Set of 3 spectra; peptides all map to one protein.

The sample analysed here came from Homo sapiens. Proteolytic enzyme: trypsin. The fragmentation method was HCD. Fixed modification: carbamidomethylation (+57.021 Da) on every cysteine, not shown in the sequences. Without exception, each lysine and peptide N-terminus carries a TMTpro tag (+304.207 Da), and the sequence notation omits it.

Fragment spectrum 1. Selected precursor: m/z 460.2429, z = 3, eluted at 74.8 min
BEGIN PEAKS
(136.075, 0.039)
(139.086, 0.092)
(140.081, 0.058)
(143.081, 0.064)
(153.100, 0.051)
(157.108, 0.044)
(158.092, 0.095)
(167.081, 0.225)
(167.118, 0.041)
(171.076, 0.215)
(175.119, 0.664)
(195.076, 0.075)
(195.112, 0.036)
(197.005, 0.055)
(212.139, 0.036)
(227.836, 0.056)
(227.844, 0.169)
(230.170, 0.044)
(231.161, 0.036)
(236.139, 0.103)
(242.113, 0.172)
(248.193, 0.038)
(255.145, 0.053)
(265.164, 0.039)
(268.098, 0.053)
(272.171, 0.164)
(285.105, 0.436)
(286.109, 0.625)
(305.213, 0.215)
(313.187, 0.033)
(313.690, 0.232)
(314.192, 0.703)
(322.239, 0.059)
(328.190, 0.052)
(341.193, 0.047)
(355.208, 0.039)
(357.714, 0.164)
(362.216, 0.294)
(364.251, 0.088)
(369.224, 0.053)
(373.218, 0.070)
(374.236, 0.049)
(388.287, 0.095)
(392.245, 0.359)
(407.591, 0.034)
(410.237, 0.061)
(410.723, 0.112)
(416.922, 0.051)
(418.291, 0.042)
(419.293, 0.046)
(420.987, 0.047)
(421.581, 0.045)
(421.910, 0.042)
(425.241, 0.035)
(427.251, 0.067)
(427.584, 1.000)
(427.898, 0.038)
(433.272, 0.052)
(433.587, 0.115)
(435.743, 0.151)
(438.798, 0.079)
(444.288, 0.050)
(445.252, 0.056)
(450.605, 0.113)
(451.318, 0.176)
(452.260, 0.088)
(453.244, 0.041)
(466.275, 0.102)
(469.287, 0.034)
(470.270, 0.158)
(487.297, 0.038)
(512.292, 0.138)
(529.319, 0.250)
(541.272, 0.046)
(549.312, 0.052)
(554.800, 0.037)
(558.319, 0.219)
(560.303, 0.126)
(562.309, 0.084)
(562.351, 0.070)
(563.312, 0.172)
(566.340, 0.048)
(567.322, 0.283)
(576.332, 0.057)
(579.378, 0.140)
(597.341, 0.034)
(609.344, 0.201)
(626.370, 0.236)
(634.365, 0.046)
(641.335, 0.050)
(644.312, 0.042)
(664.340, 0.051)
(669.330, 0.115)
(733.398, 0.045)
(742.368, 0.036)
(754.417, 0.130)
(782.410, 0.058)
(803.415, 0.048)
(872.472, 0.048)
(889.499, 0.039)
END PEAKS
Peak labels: y1 at 175.12; y4 at 529.32; y4(2+) at 265.16; y5 at 626.37; y5(2+) at 313.69; y6(2+) at 362.22; b1 at 392.25; y1-H2O at 157.11; y1-NH3 at 158.09; y2-NH3 at 314.19; y4-NH3 at 512.29; y5-NH3 at 609.34; y8-H3PO4 at 889.50; y8-H3PO4(2+) at 445.25; b3-H3PO4 at 558.32; a1 at 364.25; p-H3PO4(3+) at 427.58; PTR internal at 355.21; PPTR internal at 452.26; PPPTR internal at 549.31; cleaved tag at 305.21
Call: SPS(+79.97)PPPTRR (prob. 0.98)

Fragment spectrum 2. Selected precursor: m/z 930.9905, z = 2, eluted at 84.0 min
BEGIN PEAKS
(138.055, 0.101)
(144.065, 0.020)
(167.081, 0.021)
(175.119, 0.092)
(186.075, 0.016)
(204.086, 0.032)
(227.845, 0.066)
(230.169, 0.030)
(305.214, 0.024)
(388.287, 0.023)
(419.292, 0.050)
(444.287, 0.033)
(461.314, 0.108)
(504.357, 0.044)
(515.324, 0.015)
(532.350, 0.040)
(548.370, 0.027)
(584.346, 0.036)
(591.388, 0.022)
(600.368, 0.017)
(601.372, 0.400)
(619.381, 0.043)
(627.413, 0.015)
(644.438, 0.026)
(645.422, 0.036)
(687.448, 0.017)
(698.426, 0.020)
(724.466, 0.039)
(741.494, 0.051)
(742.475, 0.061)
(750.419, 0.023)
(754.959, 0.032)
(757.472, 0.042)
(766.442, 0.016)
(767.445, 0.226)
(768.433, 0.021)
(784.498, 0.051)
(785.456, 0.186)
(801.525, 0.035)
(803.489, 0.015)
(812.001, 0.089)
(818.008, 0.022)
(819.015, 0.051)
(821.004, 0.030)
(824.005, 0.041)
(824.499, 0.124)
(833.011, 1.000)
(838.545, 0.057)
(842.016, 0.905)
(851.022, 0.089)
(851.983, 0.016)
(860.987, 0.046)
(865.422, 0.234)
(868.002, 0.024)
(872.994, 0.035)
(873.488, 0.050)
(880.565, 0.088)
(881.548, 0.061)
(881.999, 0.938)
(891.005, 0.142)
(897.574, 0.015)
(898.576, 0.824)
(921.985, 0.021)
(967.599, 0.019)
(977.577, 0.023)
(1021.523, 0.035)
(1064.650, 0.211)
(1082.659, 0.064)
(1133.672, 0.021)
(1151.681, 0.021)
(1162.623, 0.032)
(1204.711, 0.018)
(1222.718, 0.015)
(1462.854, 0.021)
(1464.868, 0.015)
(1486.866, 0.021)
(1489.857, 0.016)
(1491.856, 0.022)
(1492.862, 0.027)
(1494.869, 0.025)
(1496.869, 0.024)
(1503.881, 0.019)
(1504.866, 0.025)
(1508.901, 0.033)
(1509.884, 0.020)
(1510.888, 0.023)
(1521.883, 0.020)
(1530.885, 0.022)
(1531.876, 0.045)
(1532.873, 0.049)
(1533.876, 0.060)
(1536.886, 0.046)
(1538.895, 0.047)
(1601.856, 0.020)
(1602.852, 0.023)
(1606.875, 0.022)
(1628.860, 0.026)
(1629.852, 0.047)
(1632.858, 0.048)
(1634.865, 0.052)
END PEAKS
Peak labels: y1 at 175.12; y4 at 801.53; y5 at 898.58; y7 at 1162.62; b1 at 461.31; b2 at 532.35; y3-NH3 at 687.45; y4-NH3 at 784.50; y5-NH3 at 881.55; y6-H3PO4 at 967.60; y7-H3PO4 at 1064.65; b2-NH3 at 515.32; b3-H3PO4 at 601.37; b4-H3PO4 at 698.43; b5-H3PO4 at 865.42; a2 at 504.36; p-H3PO4(2+) at 882.00; p-H2O(2+) at 921.99; PPK internal at 627.41; PPPK internal at 724.47; cleaved tag at 305.21
Call: RAS(+79.97)PS(+79.97)PPPKR (prob. 0.99)

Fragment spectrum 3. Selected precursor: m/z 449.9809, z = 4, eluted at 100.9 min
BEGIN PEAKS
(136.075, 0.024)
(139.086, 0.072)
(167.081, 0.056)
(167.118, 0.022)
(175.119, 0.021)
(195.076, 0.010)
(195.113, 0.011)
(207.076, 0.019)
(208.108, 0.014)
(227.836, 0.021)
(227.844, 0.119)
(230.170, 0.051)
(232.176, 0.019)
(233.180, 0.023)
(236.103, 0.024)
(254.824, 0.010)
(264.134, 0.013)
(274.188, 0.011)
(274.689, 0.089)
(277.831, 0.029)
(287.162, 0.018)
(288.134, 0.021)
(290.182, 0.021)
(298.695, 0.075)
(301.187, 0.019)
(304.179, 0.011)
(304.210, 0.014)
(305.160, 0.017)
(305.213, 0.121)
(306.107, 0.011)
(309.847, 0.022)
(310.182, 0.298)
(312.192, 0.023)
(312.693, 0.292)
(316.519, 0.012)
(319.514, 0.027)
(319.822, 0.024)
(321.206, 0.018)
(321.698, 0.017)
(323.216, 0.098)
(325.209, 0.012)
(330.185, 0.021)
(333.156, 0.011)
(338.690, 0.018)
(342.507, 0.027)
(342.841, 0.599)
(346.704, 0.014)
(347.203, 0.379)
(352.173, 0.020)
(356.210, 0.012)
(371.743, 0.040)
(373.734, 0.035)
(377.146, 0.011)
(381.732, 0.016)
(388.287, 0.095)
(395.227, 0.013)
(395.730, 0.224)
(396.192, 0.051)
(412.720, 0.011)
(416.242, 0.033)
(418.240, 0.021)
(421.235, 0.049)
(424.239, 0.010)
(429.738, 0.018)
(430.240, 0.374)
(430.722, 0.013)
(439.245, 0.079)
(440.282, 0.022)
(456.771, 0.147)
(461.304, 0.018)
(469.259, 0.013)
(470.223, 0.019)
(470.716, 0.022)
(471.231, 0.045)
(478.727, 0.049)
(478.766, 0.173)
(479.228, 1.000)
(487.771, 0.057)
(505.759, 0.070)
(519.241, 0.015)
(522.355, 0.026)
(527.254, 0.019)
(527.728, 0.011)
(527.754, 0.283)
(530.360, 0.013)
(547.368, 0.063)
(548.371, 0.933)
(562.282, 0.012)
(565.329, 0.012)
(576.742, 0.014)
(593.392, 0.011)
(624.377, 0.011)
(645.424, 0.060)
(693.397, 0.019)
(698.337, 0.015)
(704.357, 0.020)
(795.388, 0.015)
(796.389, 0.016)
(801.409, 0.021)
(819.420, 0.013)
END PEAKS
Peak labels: y2 at 548.37; y2(2+) at 274.69; y3 at 645.42; y3(2+) at 323.22; y4(2+) at 371.74; b2 at 624.38; b2(2+) at 312.69; b3(2+) at 396.19; b6(2+) at 576.74; y2-H2O at 530.36; b2-NH3(2+) at 304.18; b3-H3PO4 at 693.40; b3-H3PO4(2+) at 347.20; b4-H3PO4(2+) at 395.73; b5-H3PO4(2+) at 479.23; b6-H3PO4(2+) at 527.75; PP-CO internal at 167.12; PP internal at 195.11; imm(Y) at 136.08; cleaved tag at 305.21
Call: RYS(+79.97)PS(+79.97)PPPK (prob. 0.99)

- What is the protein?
  Serine/arginine repetitive matrix protein 1 (SRRM1, Q8IYB3).

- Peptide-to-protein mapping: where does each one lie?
  SPSPPPTRR (549-557), RYSPSPPPK (603-611), RASPSPPPKR (624-633).

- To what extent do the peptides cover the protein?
  The peptides include 28 of the 904 residues of the protein (3%).